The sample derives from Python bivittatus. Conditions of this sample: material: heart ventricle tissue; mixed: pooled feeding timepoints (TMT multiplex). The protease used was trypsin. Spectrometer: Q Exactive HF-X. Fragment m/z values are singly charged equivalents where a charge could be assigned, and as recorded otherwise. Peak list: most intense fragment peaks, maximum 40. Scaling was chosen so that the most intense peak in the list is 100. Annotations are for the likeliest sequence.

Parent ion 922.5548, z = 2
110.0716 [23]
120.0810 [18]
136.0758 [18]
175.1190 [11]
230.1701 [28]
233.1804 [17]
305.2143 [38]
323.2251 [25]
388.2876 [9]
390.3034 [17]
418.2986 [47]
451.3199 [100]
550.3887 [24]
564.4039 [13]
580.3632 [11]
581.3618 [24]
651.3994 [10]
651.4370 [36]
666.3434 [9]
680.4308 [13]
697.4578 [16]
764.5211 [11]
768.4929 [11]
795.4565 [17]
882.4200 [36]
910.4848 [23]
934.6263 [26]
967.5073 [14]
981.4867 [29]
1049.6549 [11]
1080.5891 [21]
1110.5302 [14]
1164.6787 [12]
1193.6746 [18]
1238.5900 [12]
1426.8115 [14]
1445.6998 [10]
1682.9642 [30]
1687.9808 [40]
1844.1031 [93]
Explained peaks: 136.0758 is imm Y | 305.2143 is intact tag | 390.3034 is a1 | 418.2986 is b1 | 451.3199 is y1 | 564.4039 is y2 | 581.3618 is b2 | 651.4370 is y3 | 680.4308 is b3 | 764.5211 is y4 | 795.4565 is b4 | 910.4848 is b5 | 934.6263 is y6 | 967.5073 is b6 | 1049.6549 is y7 | 1080.5891 is b7 | 1164.6787 is y8 | 1193.6746 is b8 | 1426.8115 is y10 | 1844.1031 is precursor
Ranked matches:
#1 (+304.21)-IYVDDGLISLK(+304.21) [99%]
Chemical formula: C73[13C]14H144N14[15N]4O24
Error: -0.1 ppm
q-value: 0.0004
Protein: Pyruvate kinase (PKM, A0A9F2Q4F9)
Taxon: Python bivittatus
Precursor neutral mass: 1843.095 Da
Stretches of unproven order: none